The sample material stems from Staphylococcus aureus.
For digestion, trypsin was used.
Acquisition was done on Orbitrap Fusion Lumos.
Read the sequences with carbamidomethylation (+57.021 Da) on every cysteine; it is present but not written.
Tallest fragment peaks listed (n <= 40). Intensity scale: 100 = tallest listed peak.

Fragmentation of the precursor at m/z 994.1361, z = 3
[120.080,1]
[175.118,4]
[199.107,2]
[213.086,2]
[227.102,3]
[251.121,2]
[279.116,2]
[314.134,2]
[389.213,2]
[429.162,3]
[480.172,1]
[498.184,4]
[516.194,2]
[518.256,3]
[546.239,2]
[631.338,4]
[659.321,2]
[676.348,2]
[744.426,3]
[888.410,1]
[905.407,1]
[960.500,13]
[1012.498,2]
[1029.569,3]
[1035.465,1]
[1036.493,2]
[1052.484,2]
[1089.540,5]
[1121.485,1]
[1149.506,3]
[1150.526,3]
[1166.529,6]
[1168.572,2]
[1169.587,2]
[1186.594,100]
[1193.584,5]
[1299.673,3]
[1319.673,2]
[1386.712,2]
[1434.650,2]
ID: FMLGNINDFNPDTDSIPESELLEVDR
Est. probability: 0.99
Modifications: none
Chemical formula: C129H198N32O47S
Monoisotopic mass: 2979.3808 Da
Mass error: +1.9 ppm
Backbone bonds with an ion: 15 of 25
Stretches of unproven order: F1-M2, L3-I6, N7-D8, P11-D14, S19-E20, V24-D25
Peak assignments:
| m/z | ion |
|---|---|
| 120.080 | Imm-F |
| 175.118 | y1 |
| 199.107 | int PE-CO |
| 213.086 | int PD |
| 227.102 | int PE |
| 251.121 | a2 |
| 279.116 | b2 |
| 314.134 | int PDT |
| 389.213 | y3 |
| 429.162 | int PDTD |
| 516.194 | int PDTDS |
| 518.256 | y4 |
| 546.239 | b5-NH3 |
| 631.338 | y5 |
| 659.321 | b6-NH3 |
| 676.348 | b6 |
| 744.426 | y6 |
| 905.407 | b8 |
| 960.500 | y8 |
| 1035.465 | b9-NH3 |
| 1052.484 | b9 |
| 1089.540 | y9 |
| 1149.506 | b10-NH3 |
| 1166.529 | b10 |
| 1168.572 | y10-H2O |
| 1186.594 | y10 |
| 1299.673 | y11 |
| 1386.712 | y12 |